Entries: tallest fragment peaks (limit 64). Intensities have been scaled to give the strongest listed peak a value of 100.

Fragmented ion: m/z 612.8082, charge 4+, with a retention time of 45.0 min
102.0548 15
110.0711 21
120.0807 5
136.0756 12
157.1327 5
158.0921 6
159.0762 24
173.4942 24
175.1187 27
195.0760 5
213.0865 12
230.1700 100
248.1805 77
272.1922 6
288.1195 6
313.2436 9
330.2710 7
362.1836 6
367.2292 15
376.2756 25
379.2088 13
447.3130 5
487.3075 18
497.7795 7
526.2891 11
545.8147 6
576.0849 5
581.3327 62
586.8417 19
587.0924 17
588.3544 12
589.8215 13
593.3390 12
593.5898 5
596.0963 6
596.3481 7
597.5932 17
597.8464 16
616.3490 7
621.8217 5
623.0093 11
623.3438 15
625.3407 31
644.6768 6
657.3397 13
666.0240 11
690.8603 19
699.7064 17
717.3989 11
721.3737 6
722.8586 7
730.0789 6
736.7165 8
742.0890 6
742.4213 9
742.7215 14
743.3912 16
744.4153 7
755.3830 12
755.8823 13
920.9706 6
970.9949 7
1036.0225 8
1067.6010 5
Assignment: SAETEK[+229.1629]EMATM[+15.9949]K[+229.1629]EEFGR
ID confidence: very likely
PTMs: a TMT 6/10/11-plex tag on K6, oxidation on M11 and a TMT 6/10/11-plex tag on K12
Formula: C97[13C]8H172N24[15N]2O36S2
Calculated monoisotopic mass: 2447.2078 Da
Explained intensity: 32%
Backbone bonds with an ion: 9 of 16
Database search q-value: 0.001
Precursor neutral mass: 2447.204 Da
Residues whose order the peaks leave open: S1-A2, T4-E7, T10-M11, K12-E13, F15-G16
Matched peaks: 102.0548 [Imm-E], 120.0807 [Imm-F], 158.0921 [y1-NH3], 159.0762 [b2], 175.1187 [y1], 230.1700 [whole tag], 288.1195 [b3], 362.1836 [y3-NH3], 379.2088 [y3], 497.7795 [y6++], 589.8215 [y8-CH4SO++], 621.8217 [y8++], 625.3407 [y9-CH4SO++], 657.3397 [y9++], 690.8603 [y10-CH4SO++], 722.8586 [y10++], 970.9949 [b13++]

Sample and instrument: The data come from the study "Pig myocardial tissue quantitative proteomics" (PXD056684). The sample material stems from Sus scrofa domesticus. Experimental condition: strain: Large White; material: myocardial tissue. The peptides result from digestion with trypsin. Data were collected with HCD fragmentation on Orbitrap Fusion.